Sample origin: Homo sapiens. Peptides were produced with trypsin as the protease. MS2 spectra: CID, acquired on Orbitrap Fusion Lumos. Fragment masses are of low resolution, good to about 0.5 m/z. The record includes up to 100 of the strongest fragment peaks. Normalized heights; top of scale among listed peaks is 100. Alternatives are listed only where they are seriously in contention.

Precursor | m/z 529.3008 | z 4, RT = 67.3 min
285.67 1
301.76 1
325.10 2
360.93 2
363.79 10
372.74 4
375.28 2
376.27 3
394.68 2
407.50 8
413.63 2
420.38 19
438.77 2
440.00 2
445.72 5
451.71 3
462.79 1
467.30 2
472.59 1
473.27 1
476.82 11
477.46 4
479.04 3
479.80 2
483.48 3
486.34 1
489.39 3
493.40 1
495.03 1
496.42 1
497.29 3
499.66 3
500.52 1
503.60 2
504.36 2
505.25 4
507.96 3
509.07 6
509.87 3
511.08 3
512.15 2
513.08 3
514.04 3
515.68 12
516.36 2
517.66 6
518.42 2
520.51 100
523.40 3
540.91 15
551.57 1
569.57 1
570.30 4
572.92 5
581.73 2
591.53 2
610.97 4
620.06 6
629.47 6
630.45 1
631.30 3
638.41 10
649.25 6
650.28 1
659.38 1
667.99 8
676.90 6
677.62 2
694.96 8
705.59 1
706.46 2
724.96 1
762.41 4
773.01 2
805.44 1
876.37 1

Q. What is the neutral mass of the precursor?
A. The m/z less the proton mass (1.00728), all multiplied by 4, is 2113.174 Da.

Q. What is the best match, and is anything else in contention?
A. (+229.16)-DC(+57.02)GSLNGTQILRPPK(+229.16)
Reliability: 99%

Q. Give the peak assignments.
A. y4²⁺ (363.79) | y1 (376.27) | y5²⁺ (420.38) | y6²⁺ (476.82) | b2 (505.25) | y7²⁺ (540.91) | y3 (570.30) | y8²⁺ (591.53) | y9²⁺ (620.06) | b4-H2O (631.30) | b10²⁺ (638.41) | b4 (649.25) | b4 isotope (650.28) | y10²⁺ (676.90) | b11²⁺ (694.96) | b5 (762.41) | b12²⁺ (773.01)

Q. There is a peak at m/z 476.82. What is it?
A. m/z 476.82 is labelled y6²⁺, which refers to the last 6 residues (ILRPPK), charge 2+.